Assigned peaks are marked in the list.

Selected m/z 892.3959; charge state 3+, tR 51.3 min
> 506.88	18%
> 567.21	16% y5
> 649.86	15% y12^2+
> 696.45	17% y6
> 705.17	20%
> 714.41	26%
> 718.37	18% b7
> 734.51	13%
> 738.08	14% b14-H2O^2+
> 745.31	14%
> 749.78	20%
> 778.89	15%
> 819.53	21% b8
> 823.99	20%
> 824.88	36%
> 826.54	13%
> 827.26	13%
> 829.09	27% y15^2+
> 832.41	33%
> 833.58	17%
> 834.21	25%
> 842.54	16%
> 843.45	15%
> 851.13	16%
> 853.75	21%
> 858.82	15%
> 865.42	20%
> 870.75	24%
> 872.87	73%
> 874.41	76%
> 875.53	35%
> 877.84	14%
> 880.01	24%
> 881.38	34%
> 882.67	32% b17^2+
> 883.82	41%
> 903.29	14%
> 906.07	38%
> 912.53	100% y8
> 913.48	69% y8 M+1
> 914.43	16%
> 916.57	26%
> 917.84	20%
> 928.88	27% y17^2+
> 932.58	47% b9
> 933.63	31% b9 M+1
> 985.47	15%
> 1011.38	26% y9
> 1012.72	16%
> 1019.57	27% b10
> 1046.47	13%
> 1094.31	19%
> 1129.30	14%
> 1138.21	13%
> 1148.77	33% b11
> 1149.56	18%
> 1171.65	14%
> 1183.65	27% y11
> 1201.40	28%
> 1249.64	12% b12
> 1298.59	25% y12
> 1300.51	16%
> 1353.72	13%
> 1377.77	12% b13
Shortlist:
- FQGASNLTLSETQN[+0.9840]GDVSEETM[+15.9949]GSR 95%
Calculated mass: 2674.1664 Da
Share of listed intensity explained: 37%
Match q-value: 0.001
Organism: Homo sapiens
Measured neutral mass: 2674.166 Da
Residues whose order the peaks leave open: F1-L7, G15-D16, S18-E19, T21-R25

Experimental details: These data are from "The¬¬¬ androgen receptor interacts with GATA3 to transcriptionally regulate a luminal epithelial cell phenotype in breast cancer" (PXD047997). The sample was obtained from Homo sapiens. Recorded for this sample: material: breast cancer cell line chromatin; extract: chromatin immunoprecipitation (RIME). The protease used was trypsin. Run on LTQ Orbitrap Velos, fragmented with CID. MS2 resolution: low (0.5 m/z tolerance).